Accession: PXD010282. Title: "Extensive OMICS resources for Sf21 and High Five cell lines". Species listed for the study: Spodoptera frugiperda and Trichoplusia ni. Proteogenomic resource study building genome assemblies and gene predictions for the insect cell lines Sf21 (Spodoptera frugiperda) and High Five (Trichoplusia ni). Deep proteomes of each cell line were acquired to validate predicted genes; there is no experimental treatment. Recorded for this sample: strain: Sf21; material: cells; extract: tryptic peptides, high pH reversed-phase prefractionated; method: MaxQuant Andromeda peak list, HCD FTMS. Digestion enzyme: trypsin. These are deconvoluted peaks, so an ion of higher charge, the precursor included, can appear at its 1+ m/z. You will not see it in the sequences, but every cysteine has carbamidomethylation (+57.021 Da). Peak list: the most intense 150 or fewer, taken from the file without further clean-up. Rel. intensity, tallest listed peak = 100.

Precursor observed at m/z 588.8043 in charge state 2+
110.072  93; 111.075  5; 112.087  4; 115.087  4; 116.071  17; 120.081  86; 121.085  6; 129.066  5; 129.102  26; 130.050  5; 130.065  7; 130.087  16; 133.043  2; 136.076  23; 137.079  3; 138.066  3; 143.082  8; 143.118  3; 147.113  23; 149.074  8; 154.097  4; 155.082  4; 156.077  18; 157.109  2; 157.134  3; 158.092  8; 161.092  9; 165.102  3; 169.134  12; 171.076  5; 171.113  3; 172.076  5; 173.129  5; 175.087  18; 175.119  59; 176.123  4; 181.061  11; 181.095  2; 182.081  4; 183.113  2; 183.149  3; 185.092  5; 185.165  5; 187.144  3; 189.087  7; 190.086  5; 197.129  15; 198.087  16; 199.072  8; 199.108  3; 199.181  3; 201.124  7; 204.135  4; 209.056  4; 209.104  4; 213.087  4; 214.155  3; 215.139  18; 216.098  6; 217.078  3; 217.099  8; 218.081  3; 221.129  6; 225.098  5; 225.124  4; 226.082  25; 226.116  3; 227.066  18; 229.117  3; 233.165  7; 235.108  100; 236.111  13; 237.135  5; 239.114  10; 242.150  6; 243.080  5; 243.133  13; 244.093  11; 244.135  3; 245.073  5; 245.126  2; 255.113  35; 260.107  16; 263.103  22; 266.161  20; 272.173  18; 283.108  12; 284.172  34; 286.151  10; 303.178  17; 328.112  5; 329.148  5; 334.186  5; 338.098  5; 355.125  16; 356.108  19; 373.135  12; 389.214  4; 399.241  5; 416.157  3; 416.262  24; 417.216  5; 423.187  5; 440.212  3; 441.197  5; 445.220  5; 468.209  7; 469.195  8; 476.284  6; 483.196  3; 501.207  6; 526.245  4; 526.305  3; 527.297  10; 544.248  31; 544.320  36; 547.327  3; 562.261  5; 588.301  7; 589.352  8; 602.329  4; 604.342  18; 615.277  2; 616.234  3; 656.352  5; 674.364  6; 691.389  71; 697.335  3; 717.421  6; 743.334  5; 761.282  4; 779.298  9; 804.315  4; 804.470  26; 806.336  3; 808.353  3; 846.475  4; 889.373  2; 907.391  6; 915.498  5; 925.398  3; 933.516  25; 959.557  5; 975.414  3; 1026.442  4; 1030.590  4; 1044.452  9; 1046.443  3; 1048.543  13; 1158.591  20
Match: QDELFQLQR
Reliability: 99%
PTMs: none
Elemental formula: C51H81N15O17
Theoretical neutral mass: 1175.5935 Da
Precursor mass error: +0.5 ppm
Explained intensity: 33%
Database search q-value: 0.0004
Precursor neutral mass: 1175.594 Da
Peaks accounted for:
175.119: y(1)
303.178: y(2)
416.262: y(3)
544.320: y(4)
691.389: y(5)
804.470: y(6)
933.516: y(7)
1048.543: y(8)
244.093: b(2)
373.135: b(3)
157.109: y(1)-H2O
158.092: y(1)-NH3
286.151: y(2)-NH3
527.297: y(4)-NH3
674.364: y(5)-NH3
915.498: y(7)-H2O
226.082: b(2)-H2O
227.066: b(2)-NH3
355.125: b(3)-H2O
356.108: b(3)-NH3
468.209: b(4)-H2O
469.195: b(4)-NH3
615.277: b(5)-H2O
743.334: b(6)-H2O
216.098: a(2)
112.087: R-NH3 immonium
120.081: F immonium
121.085: F immonium isotope
176.123: y(1) isotope